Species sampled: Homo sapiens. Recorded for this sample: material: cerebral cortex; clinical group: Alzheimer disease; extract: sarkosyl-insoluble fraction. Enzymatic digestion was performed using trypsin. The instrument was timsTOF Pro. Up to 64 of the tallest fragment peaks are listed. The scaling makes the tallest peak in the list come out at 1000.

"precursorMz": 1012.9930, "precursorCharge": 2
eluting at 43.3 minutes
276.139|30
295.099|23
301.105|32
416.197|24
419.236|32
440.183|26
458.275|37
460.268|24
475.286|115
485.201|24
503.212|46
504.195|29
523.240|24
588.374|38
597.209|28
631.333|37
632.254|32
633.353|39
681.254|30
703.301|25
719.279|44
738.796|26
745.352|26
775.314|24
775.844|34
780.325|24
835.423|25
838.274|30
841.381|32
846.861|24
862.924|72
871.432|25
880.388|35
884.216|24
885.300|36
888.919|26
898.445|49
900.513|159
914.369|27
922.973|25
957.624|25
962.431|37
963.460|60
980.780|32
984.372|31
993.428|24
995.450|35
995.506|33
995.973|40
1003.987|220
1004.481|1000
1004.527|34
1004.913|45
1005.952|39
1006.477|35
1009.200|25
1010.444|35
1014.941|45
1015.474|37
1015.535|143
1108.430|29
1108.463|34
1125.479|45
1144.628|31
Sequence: QTASDESYKDPTNIQLSK, very strong, 99%
Molecular formula: C85H137N23O34; Monoisotopic mass: 2023.9698 Da; Mass error: +0.8 ppm; Bonds covered: 9 of 17; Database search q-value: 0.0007; From protein: Isoform 2 of Spectrin alpha chain, non-erythrocytic 1 (SPTAN1, Q13813-2); Position in protein: 1572-1589; Organism: Homo sapiens; Precursor neutral mass: 2023.971 Da; Cleavage: one end was not made by the enzyme; Residues whose order the peaks leave open: Q1-T2, S4-D5, Y8-K9, P11-N13, Q15-K18
Fragment annotation: 475.286 (y4); 588.374 (y5); 900.513 (y8); 1015.535 (y9); 862.924 (y15^2); 898.445 (y16^2); 503.212 (b5); 632.254 (b6); 719.279 (b7); 1010.444 (b9); 1125.479 (b10); 775.844 (b14^2); 485.201 (b5-H2O); 993.428 (b9-NH3); 1108.430 (b10-NH3); 1003.987 (parent-H2O^2); 1004.481 (parent-NH3^2)